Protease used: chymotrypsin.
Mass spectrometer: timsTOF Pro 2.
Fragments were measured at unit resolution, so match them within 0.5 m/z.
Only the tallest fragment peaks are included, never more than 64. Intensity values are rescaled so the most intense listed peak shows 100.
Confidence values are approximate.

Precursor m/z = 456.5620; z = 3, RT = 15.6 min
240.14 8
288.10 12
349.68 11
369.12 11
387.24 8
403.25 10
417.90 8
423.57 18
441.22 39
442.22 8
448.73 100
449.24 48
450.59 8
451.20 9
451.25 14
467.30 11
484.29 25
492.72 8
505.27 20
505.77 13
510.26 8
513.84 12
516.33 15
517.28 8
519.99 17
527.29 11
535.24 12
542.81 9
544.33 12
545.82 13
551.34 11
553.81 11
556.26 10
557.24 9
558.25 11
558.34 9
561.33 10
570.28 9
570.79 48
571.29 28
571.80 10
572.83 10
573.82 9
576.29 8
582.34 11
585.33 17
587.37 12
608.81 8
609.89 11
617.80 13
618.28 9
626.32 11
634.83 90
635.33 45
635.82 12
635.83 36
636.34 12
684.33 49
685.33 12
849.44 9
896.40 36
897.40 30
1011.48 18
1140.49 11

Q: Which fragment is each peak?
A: 441.22 -> y3 | 442.22 -> y3 isotope | 448.73 -> y7^2 | 450.59 -> p-H2O^3 | 505.27 -> y8^2 | 556.26 -> y4 | 570.79 -> y9^2 | 634.83 -> y10^2 | 684.33 -> y5 or b6 | 896.40 -> y7 | 1140.49 -> y9

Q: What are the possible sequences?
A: VKMLPDKDCRY
Match probability: 99%